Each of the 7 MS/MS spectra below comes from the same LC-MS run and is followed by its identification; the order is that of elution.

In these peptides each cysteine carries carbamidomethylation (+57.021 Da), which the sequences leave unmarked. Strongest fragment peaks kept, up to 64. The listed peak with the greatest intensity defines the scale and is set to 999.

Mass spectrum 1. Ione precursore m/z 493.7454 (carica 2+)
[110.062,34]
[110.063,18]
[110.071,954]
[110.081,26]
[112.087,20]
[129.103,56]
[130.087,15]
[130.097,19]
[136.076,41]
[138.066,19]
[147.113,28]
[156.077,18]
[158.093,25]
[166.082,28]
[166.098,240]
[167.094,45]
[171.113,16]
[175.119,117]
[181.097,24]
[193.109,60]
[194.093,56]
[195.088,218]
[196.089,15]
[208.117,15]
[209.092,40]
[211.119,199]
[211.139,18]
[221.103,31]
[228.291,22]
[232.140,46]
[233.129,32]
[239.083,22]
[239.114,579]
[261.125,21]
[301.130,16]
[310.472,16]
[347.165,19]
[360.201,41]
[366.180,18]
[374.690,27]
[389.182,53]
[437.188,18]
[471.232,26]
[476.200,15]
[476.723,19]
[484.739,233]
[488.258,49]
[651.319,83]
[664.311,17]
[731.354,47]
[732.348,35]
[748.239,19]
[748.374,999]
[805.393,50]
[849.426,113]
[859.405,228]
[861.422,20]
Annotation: 110.071 -> immonium H; 112.087 -> immonium R-NH3; 136.076 -> immonium Y; 158.093 -> y1-NH3+; 175.119 -> y1+; 211.119 -> a2+; 221.103 -> b2-H2O+; 233.129 -> internal PY-CO; 239.114 -> b2+; 261.125 -> internal PY; 360.201 -> y3+; 366.180 -> y6-NH3++; 374.690 -> y6++; 389.182 -> internal PYQ; 471.232 -> y4-NH3+; 484.739 -> p-H2O++; 488.258 -> y4+; 651.319 -> y5+; 731.354 -> y6-NH3+; 748.374 -> y6+; 849.426 -> y7+
Call: HTPYQGQR
Match confidence: almost certain
Order not shown by the fragments: G6-Q7

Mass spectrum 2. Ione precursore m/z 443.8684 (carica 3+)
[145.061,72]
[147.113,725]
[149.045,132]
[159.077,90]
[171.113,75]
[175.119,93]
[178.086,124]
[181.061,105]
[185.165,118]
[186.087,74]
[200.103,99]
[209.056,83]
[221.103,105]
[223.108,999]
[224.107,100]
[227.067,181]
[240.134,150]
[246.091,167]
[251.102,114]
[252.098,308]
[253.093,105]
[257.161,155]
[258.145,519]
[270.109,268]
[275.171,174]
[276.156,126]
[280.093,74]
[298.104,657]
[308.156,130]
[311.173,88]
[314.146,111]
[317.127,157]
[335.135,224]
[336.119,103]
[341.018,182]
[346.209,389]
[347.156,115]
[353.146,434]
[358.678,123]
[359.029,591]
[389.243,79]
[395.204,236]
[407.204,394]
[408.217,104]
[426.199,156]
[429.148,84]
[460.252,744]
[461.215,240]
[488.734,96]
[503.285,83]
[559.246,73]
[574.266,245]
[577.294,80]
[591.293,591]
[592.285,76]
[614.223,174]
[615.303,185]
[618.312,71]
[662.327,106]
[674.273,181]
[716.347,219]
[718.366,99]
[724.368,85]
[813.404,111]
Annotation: 145.061 -> a2+; 147.113 -> y1+; 258.145 -> y2-H2O+; 276.156 -> y2+; 389.243 -> y3+; 461.215 -> y8++; 503.285 -> y4+; 618.312 -> y5+
Call: DGVHDTSDNLEK
Match confidence: highly likely
Order not shown by the fragments: D1-H4, D5-S7

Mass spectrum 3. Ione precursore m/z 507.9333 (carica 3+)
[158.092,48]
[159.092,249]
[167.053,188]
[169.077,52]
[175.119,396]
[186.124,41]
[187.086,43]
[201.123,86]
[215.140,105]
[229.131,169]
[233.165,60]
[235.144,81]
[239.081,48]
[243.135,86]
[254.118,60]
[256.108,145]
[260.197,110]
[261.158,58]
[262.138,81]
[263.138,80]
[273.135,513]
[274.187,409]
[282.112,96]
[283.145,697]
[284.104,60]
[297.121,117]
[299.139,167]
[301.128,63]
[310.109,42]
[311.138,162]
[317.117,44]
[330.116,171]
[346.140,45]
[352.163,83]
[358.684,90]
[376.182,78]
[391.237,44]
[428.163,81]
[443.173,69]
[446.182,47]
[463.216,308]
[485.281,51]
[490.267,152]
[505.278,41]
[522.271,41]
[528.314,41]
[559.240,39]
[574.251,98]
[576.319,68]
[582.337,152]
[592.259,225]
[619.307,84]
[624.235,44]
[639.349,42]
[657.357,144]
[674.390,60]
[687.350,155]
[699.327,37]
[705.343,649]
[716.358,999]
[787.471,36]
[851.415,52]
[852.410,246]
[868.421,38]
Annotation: 158.092 -> y1-NH3+; 175.119 -> y1+; 274.187 -> y2+; 485.281 -> y4+; 522.271 -> b5+; 582.337 -> y5+
Call: LHAEAM[+15.9949]ASLPPNVR
Match confidence: highly likely
Order not shown by the fragments: L1-A5, M6-L9, P11-N12
Another precursor seems to contribute: YFLESNDK (2+), giving 262.138 -> y2+; 311.138 -> b2+; 376.182 -> y3+; 463.216 -> y4+; 592.259 -> y5+; 705.343 -> y6+; 852.410 -> y7+

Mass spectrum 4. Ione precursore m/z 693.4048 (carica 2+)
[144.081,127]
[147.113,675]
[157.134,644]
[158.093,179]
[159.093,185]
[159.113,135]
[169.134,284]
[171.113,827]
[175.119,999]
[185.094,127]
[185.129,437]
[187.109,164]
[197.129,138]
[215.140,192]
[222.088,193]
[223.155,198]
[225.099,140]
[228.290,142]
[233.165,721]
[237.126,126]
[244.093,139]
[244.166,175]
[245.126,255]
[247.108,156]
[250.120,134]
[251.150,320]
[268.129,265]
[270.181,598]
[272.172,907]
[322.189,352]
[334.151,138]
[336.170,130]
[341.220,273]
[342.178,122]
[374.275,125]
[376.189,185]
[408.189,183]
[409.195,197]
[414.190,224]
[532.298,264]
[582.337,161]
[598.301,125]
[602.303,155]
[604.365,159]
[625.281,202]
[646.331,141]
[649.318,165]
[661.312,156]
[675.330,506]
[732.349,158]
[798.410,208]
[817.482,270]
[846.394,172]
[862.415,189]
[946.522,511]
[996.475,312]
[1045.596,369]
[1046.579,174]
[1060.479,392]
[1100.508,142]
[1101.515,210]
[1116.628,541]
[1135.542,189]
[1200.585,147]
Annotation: 147.113 -> y1+; 171.113 -> b2+; 270.181 -> b3+; 341.220 -> b4+; 374.275 -> y3+; 604.365 -> y5+; 817.482 -> y7+; 946.522 -> y8+; 1045.596 -> y9+; 1116.628 -> y10+
Call: GIVAVENVTEVKK
Match confidence: almost certain
Order not shown by the fragments: G1-I2, N7-V8, T9-E10, V11-K12

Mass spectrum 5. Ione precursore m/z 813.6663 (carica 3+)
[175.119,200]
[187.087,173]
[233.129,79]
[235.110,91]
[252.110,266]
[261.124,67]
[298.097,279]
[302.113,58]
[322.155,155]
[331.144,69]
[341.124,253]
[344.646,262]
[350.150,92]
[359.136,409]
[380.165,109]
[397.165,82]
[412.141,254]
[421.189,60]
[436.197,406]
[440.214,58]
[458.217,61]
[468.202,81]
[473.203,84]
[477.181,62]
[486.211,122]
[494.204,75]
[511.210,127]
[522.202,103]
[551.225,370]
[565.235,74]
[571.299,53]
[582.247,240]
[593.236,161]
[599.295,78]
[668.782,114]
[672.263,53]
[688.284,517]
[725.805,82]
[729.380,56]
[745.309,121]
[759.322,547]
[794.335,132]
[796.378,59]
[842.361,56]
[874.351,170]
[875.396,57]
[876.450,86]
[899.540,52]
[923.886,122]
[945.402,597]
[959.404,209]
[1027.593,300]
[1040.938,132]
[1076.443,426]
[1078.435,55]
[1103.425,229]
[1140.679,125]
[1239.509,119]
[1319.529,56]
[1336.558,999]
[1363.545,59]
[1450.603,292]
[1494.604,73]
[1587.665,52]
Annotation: 175.119 -> y1+; 233.129 -> internal PY-CO; 235.110 -> internal YA; 252.110 -> internal HN; 261.124 -> internal PY; 298.097 -> internal CH; 302.113 -> internal DW; 322.155 -> internal WY-CO; 331.144 -> a3+; 341.124 -> b3-H2O+; 344.646 -> y5++; 350.150 -> internal WY; 359.136 -> b3+; 380.165 -> y6++; 397.165 -> internal VCH; 412.141 -> internal CHN; 421.189 -> internal WYA; 436.197 -> y3+; 468.202 -> internal AVCH; 473.203 -> y7++; 494.204 -> a4+; 511.210 -> internal VCHN; 522.202 -> b4+; 551.225 -> y4+; 593.236 -> b5+; 668.782 -> y10++; 688.284 -> y5+; 725.805 -> y11++; 759.322 -> y6+; 794.335 -> y12++; 874.351 -> y13++; 923.886 -> y14++; 945.402 -> y7+; 959.404 -> y15++; 1040.938 -> y16++; 1076.443 -> y8+; 1239.509 -> y9+; 1319.529 -> y10-NH3+; 1336.558 -> y10+; 1363.545 -> b11+; 1450.603 -> y11+; 1494.604 -> b12+; 1587.665 -> y12+
Call: GDWYAVCHNPYMWAHDTCR
Match confidence: almost certain
Order not shown by the fragments: G1-W3, T17-C18

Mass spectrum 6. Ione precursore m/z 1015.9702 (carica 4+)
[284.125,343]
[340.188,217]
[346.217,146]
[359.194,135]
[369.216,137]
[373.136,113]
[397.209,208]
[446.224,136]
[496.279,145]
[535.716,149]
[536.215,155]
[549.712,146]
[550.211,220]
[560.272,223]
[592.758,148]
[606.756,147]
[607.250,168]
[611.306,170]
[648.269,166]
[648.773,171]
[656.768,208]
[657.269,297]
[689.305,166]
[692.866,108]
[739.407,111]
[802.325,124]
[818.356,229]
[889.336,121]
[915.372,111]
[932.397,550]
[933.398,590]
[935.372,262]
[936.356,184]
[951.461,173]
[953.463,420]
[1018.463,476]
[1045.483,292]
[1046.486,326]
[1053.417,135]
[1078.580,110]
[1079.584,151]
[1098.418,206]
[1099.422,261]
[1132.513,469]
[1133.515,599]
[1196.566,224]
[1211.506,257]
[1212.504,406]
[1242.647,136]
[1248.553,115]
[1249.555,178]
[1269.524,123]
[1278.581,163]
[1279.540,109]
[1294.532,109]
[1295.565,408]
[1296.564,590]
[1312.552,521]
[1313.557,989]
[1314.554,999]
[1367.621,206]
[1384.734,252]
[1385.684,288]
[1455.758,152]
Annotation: 284.125 -> internal PEG; 340.188 -> internal PEL; 359.194 -> y3+; 373.136 -> internal NEE; 397.209 -> internal PEGL; 446.224 -> y4+; 496.279 -> internal PEGLV; 549.712 -> b9++; 560.272 -> y5+; 611.306 -> internal PEGLVD; 648.269 -> b11-NH3++; 648.773 -> b11-NH3++ M+1; 689.305 -> y6+; 802.325 -> b7-H2O+; 818.356 -> y7+; 915.372 -> y8-NH3+; 932.397 -> y8+; 933.398 -> y8+ M+1; 1045.483 -> y9+; 1046.486 -> y9+ M+1; 1098.418 -> b9+; 1099.422 -> b9+ M+1; 1132.513 -> y10+; 1133.515 -> y10+ M+1; 1211.506 -> b10+; 1248.553 -> b11-CH4SO+; 1294.532 -> b11-H2O+; 1295.565 -> y11+; 1296.564 -> y11+ M+1; 1312.552 -> b11+
Call: M[+15.9949]SGEQRDDYLTPEGLVDKPELYAAAYSLNEENSDPK
Match confidence: highly likely
Order not shown by the fragments: M1-Y9, P12-A25, D34-K36

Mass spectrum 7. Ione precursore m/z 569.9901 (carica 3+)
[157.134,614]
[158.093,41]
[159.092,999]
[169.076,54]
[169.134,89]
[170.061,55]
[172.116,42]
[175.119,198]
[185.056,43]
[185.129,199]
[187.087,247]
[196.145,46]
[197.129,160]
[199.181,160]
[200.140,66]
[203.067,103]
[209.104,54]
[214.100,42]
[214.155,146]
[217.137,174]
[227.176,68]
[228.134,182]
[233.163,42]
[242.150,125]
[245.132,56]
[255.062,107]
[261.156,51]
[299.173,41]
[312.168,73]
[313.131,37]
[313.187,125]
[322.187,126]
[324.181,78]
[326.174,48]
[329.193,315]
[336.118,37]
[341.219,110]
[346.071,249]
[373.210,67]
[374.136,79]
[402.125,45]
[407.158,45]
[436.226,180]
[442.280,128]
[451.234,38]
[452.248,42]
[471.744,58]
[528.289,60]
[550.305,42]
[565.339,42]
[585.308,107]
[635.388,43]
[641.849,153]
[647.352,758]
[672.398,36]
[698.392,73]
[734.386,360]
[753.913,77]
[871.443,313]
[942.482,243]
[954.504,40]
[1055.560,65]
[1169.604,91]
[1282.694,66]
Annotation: 157.134 -> a2+; 158.093 -> y1-NH3+; 175.119 -> y1+; 185.129 -> b2+; 199.181 -> internal IL-CO; 200.140 -> internal LN-CO; 209.104 -> internal AH; 214.155 -> internal LQ-CO; 227.176 -> internal IL; 228.134 -> internal LN; 242.150 -> internal LQ; 299.173 -> internal NLA; 312.168 -> y3-NH3+; 313.187 -> b3+; 322.187 -> internal LAH; 329.193 -> y3+; 341.219 -> internal ILN; 436.226 -> y7++; 442.280 -> y4+; 471.744 -> y8++; 528.289 -> y9++; 585.308 -> y10++; 635.388 -> b6-H2O+; 641.849 -> y11++; 698.392 -> y12++; 734.386 -> y6+; 753.913 -> y13-NH3++; 871.443 -> y7+; 942.482 -> y8+; 1055.560 -> y9+; 1169.604 -> y10+; 1282.694 -> y11+
Call: ALQILNLAHYEIPGR
Match confidence: almost certain
Order not shown by the fragments: A1-L2, Y10-E11, P13-G14

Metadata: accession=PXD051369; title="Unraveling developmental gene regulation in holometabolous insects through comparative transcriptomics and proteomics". The sample originates from Bombyx mori. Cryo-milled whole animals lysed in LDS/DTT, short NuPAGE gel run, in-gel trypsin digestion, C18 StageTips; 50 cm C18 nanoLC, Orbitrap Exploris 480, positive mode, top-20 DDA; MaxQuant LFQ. Conditions of this sample: material: whole animal; time: egg, freshly laid (white); stage: egg. Peptides were produced with trypsin as the protease. Spectra were recorded on Orbitrap Exploris 480 using HCD fragmentation.